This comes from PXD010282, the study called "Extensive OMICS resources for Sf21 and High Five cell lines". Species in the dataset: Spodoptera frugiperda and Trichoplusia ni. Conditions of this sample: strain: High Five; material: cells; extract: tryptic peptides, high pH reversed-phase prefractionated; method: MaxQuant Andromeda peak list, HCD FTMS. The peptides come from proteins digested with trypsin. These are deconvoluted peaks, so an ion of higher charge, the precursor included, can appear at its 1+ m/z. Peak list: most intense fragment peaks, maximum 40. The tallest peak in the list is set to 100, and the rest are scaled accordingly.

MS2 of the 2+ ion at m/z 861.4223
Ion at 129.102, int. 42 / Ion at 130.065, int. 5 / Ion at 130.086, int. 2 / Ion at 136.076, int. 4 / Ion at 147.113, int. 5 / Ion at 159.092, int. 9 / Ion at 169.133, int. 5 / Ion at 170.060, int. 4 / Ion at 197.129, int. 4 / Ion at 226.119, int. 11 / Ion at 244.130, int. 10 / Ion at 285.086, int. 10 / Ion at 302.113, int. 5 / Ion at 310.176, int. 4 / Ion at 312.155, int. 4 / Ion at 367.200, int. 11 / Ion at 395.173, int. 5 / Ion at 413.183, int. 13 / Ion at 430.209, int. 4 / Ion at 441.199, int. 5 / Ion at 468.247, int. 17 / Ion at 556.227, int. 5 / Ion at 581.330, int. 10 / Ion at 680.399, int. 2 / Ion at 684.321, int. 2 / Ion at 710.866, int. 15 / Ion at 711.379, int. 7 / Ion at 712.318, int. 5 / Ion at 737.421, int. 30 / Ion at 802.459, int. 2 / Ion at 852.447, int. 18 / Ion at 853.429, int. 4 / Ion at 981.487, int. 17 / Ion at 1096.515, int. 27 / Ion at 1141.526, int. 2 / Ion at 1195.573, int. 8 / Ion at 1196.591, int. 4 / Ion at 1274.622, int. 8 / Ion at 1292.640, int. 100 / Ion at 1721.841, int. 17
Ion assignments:
y1	147.113
y2	310.176
y3	367.200
y4	468.247
y5	581.330
y6	680.399
y7	737.421
y8	852.447
y9	981.487
y10	1096.515
y11	1195.573
y12	1292.640
y13++	710.866
b2	302.113
b3	430.209
b10	1141.526
y1-H2O	129.102
y1-NH3	130.086
y12-H2O	1274.622
b3-NH3	413.183
precursor	1721.841
int. PV-CO	169.133
int. PV	197.129
int. DK	244.130
int. PVD	312.155
int. PVDE	441.199
int. PVDEN(deam)	556.227
immonium Y	136.076
immonium W	159.092
Best match: WDKPVDEN(deam)GVLTGYK - 0.99
Modified residues: deamidation on N8; Molecular formula: C78H116N18O26; Monoisotopic mass: 1720.8308 Da; Error: -0.4 ppm; Intensity explained: 87%; Cleavages seen: 13 of 14; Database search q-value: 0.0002; Stretches of unproven order: W1-D2